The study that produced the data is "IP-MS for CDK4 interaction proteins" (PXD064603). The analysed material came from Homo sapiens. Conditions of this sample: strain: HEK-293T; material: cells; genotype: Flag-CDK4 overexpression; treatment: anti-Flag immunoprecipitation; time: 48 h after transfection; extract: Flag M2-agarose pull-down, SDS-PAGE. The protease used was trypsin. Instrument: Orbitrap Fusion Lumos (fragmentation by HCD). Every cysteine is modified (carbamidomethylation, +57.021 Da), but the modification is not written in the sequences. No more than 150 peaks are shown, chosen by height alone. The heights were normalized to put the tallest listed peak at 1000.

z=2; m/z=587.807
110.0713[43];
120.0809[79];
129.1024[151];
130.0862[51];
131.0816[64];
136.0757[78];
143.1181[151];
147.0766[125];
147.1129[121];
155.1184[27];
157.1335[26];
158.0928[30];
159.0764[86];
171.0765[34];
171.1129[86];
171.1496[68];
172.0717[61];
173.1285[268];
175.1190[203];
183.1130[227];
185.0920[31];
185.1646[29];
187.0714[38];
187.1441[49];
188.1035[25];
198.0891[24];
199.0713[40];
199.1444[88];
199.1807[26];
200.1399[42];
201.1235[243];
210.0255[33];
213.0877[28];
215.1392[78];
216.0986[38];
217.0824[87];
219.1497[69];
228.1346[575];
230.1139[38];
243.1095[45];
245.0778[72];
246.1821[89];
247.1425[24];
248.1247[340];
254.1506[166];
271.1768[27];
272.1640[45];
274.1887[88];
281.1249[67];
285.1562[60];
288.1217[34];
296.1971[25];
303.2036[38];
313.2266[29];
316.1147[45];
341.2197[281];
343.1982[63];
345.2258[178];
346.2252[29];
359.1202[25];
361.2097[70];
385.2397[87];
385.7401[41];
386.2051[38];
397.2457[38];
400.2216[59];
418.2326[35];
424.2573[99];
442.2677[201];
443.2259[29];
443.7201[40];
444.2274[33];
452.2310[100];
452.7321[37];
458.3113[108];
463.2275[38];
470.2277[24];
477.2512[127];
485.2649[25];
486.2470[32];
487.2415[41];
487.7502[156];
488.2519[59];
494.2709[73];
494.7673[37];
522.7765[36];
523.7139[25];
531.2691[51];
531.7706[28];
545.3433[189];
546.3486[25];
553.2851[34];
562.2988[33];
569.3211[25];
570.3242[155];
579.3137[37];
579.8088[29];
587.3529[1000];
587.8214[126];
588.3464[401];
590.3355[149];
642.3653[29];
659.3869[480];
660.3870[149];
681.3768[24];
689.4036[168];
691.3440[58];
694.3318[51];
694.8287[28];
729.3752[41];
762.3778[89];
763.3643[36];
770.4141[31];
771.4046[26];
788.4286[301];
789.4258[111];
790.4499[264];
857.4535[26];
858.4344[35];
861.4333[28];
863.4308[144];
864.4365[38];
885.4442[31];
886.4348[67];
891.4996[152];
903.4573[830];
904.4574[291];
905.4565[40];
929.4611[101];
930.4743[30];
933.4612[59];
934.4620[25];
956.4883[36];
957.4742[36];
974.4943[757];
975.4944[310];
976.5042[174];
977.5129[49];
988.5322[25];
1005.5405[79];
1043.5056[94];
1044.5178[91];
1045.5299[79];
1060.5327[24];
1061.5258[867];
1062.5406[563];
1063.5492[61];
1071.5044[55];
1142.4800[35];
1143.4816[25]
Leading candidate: ISAN(deam)ENSLAVR, 99%
Theoretical neutral mass: 1173.5990 Da
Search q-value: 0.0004
Source protein: LIM domain and actin-binding protein 1 (LIMA1, Q9UHB6)
Position in protein: 325-335
Peak assignments:
mz,ion
1061.5258,y10
903.4573,y8
974.4943,y9
659.3869,y6
975.4944,y9 iso1
788.4286,y7
904.4574,y8 iso1
173.1285,a2
201.1235,b2
183.1130,b2-H2O
175.1190,y1
545.3433,y5
345.2258,y3
976.5042,y9 iso2
254.1506,b3-H2O
487.7502,y9^2
143.1181,internal-AV-CO
660.3870,y6 iso1
789.4258,y7 iso1
458.3113,y4
452.2310,y8^2
274.1887,y2
217.0824,internal-N(deam)E-CO
171.1129,internal-AV
159.0764,internal-SA
245.0778,internal-N(deam)E
886.4348,y8-NH3
131.0816,internal-SA-CO
488.2519,y9^2 iso1
531.2691,y10^2
977.5129,y9 iso3
316.1147,internal-AN(deam)E
272.1640,b3
905.4565,y8 iso2
443.7201,y8-NH3^2
386.2051,y7-NH3^2
187.0714,internal-AN(deam)
452.7321,y8^2 iso1
957.4742,y9-NH3
956.4883,y9-H2O
770.4141,y7-H2O
885.4442,y8-H2O
158.0928,y1-NH3
443.2259,y8-H2O^2
642.3653,y6-NH3
531.7706,y10^2 iso1
771.4046,y7-NH3
359.1202,internal-N(deam)EN
546.3486,y5 iso1